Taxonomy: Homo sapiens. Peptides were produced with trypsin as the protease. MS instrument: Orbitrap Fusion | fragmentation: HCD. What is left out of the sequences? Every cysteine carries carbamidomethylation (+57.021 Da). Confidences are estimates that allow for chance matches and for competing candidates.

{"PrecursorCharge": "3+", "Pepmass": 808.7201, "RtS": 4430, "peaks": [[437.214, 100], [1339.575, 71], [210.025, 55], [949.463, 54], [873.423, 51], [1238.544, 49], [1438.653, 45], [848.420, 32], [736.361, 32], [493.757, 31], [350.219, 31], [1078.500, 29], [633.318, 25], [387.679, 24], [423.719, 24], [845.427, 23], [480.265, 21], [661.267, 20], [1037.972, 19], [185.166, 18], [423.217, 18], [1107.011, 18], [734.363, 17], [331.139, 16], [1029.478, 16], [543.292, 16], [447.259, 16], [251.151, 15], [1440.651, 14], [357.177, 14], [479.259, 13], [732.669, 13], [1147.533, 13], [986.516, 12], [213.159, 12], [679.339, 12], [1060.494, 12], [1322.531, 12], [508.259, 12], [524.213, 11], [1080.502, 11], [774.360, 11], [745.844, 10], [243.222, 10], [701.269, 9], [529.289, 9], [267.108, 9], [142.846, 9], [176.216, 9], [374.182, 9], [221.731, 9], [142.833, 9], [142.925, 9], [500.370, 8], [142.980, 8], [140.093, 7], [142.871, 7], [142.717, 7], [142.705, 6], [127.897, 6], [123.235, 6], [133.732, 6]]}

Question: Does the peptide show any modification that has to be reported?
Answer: Yes. What should be reported: a heavy SILAC label on R21.

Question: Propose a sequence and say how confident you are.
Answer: VLHEAEGHIVTCETNTGEVYR(+10.01)
Posterior probability: 0.99
Competing matches: none in contention

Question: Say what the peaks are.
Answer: a2 (185.166), b2 (213.159), LH internal (251.151), HE internal (267.108), b3 (350.219), b8^2 (437.214), y3 (447.259), b4 (479.259), b9^2 (493.757), b10^2 (543.292), y5 (633.318), b6 (679.339), y6 (734.363), b7 (736.361), a8 (845.427), y7 (848.420), b8 (873.423), y8 (949.463), b9 (986.516), y18-NH3^2 (1029.478), y18^2 (1037.972), y9-H2O (1060.494), y9 (1078.500), y10 (1238.544), y11-NH3 (1322.531), y11 (1339.575), y12 (1438.653)

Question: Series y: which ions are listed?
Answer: y3, y5, y6, y7, y8, y9, y10, y11, y12 and y18.